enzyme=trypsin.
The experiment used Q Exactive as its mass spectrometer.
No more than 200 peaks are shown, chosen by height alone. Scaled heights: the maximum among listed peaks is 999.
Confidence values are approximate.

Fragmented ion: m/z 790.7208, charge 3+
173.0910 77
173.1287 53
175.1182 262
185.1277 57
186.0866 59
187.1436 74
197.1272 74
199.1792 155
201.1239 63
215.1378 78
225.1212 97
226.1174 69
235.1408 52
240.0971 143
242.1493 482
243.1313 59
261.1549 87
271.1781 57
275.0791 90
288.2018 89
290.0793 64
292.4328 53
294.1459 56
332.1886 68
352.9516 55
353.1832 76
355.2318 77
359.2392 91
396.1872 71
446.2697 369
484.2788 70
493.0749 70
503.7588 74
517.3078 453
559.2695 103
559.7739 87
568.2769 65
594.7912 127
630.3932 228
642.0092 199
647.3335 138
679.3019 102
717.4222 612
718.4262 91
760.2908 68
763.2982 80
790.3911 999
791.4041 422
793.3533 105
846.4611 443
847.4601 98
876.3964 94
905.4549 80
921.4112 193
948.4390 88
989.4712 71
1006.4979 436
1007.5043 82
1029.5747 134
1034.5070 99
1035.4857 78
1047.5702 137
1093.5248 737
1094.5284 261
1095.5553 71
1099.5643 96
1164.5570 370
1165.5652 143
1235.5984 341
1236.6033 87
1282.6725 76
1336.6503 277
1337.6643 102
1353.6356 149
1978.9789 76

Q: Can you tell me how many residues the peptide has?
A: The peptide is 21 residues long.

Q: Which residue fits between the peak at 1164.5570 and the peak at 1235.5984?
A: The gap is 71.0414, which matches alanine (A), residue mass 71.0371.

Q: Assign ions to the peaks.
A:
m/z 175.1182: y1 +R
m/z 288.2018: y2 +L
m/z 359.2392: y3 +A
m/z 446.2697: y4 +S
m/z 517.3078: y5 +A
m/z 630.3932: y6 +L
m/z 717.4222: y7 +S
m/z 846.4611: y8 +E
m/z 1006.4979: y9 +C(cam)
m/z 1093.5248: y10 +S
m/z 1164.5570: y11 +A
m/z 1235.5984: y12 +A
m/z 1336.6503: y13 +T
m/z 242.1493: b2 +LQ
m/z 355.2318: b3 +L
m/z 484.2788: b4 +E
m/z 647.3335: b5 +Y
m/z 921.4112: b7 +C(cam)N
m/z 1034.5070: b8 +L
m/z 271.1781: y2-NH3
m/z 989.4712: y9-NH3
m/z 225.1212: b2-NH3
m/z 173.0910: internal TA
m/z 173.1287: internal SL-CO
m/z 185.1277: internal LA
m/z 187.1436: internal LT-CO
m/z 197.1272: internal LT-H2O
m/z 201.1239: internal SL
m/z 215.1378: internal LT
m/z 243.1313: internal LE
m/z 275.0791: internal C(cam)N
m/z 290.0793: internal C(cam)E
m/z 718.4262: y7 M+1
m/z 847.4601: y8 M+1
m/z 1007.5043: y9 M+1
m/z 1094.5284: y10 M+1
m/z 1165.5652: y11 M+1
m/z 1236.6033: y12 M+1
m/z 1337.6643: y13 M+1

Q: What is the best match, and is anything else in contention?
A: LQLEYC(cam)NLTAASC(cam)ESLASALR
Probability correct: 99%

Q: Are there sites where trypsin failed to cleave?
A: Zero.

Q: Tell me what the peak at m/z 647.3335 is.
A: m/z 647.3335 represents b5, namely the first 5 residues (LQLEY), charge 1+.

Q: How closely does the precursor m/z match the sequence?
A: With a calculated m/z of 790.7191, the error comes to +2.1 ppm.